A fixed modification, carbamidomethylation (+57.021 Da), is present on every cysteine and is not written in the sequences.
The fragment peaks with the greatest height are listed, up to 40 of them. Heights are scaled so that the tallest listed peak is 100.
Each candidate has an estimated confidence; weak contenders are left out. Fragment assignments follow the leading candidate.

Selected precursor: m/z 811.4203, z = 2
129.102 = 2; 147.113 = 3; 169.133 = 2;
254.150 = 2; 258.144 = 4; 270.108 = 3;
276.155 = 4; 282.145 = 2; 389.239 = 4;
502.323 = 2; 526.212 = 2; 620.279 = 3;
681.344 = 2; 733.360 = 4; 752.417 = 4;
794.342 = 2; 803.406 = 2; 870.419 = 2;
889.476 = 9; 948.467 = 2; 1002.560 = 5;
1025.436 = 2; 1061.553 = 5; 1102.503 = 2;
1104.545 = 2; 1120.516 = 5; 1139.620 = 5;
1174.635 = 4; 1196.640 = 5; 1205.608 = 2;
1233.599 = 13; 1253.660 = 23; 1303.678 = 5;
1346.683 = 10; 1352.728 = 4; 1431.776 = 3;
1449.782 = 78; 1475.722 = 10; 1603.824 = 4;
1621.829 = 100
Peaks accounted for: y1 (147.113), y2 (276.155), y3 (389.239), y4 (502.323), y6 (752.417), y7 (889.476), y8 (1002.560), y9 (1139.620), y10 (1196.640), y11 (1253.660), y12 (1352.728), y13 (1449.782), b3 (270.108), b7 (620.279), b8 (733.360), b9 (870.419), b11 (1120.516), b12 (1233.599), b13 (1346.683), b14 (1475.722), y1-H2O (129.102), y2-H2O (258.144), y13-H2O (1431.776), b11-H2O (1102.503), a12 (1205.608), precursor (1621.829), int(PVG) (254.150)
Sequence: GDPVGGHIHSYLLEK, probability 0.99
Modifications: none; Formula: C73H112N20O22; Monoisotopic mass: 1620.8260 Da; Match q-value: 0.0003; Protein's organism: Mus musculus; Residues whose order the peaks leave open: G1-D2, S10-Y11

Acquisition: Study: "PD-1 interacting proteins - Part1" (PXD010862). Taxon: Mus musculus. The study identifies proteins interacting with the coinhibitory receptor PD-1 in primary mouse CD4+ effector T cells by affinity purification of endogenously Twin-Strep-tagged PD-1 followed by mass spectrometry. Cells from PD-1-OST knock-in mice and from wild-type control mice were left unstimulated or treated with pervanadate for 2, 5 or 15 min, in three independent biological replicates. Experimental condition: material: CD4+ effector T cells; extract: Strep-Tactin affinity purification of PD-1 complexes. Digestion was done with trypsin. Acquisition instrument: Orbitrap Fusion Lumos. Fragment peaks have been charge-reduced to 1+ wherever their charge could be determined.